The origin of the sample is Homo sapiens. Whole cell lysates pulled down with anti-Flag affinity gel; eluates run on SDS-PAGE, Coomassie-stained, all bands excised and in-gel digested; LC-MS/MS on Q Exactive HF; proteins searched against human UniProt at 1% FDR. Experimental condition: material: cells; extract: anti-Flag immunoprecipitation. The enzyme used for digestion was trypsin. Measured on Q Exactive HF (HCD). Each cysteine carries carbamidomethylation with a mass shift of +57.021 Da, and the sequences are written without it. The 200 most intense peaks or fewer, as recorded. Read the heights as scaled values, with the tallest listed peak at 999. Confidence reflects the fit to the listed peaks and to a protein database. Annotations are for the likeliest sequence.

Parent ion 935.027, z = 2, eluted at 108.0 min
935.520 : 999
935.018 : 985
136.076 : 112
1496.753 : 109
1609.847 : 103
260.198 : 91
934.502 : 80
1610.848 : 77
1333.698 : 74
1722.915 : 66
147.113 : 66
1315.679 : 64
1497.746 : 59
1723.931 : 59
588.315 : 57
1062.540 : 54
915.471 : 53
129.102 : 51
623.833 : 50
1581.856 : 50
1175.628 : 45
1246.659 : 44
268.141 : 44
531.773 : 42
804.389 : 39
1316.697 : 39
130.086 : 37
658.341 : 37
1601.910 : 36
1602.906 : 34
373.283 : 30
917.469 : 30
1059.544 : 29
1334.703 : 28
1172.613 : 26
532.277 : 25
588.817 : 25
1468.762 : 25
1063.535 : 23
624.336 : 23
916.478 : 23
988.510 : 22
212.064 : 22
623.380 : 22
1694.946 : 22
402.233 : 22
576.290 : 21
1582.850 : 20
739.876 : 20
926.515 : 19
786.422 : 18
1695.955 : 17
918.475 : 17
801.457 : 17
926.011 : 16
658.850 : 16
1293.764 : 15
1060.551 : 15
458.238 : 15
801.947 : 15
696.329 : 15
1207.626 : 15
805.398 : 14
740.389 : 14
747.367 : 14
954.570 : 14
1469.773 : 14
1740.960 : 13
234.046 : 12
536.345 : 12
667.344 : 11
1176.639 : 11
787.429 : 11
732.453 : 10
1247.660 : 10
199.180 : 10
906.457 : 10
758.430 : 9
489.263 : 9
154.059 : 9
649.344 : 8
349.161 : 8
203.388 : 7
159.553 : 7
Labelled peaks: 147.113 y1; 260.198 y2; 373.283 y3; 536.345 y4; 623.380 y5; 954.570 y8; 1293.764 y11; 1601.910 y14; 801.457 y14^2+; 268.141 b2; 576.290 b5; 786.422 b7; 915.471 b8; 458.238 b8^2+; 1062.540 b9; 531.773 b9^2+; 1175.628 b10; 588.315 b10^2+; 1246.659 b11; 623.833 b11^2+; 1333.698 b12; 667.344 b12^2+; 1496.753 b13; 1609.847 b14; 1722.915 b15; 129.102 y1-H2O; 130.086 y1-NH3; 1740.960 y15-NH3; 1315.679 b12-H2O; 658.341 b12-H2O^2+; 739.876 b13-H2O^2+; 758.430 a7; 1468.762 a13; 1581.856 a14; 926.011 parent-H2O^2+; 935.018 parent^2+; 136.076 immonium Y; 532.277 b9^2+ isotope; 588.817 b10^2+ isotope; 624.336 b11^2+ isotope; 787.429 b7 isotope; 916.478 b8 isotope; 926.515 parent-H2O^2+ isotope; 935.520 parent^2+ isotope; 1063.535 b9 isotope; 1176.639 b10 isotope; 1247.660 b11 isotope; 1334.703 b12 isotope; 1469.773 a13 isotope; 1497.746 b13 isotope; 1582.850 a14 isotope; 1602.906 y14 isotope; 1610.848 b14 isotope; 1723.931 b15 isotope
Leading candidate: [Glu->pyro-Glu]-ERPPNPIEFLASYLLK (prob. 0.55) or something else (prob. 0.45)
Neutral mass: 1868.039 Da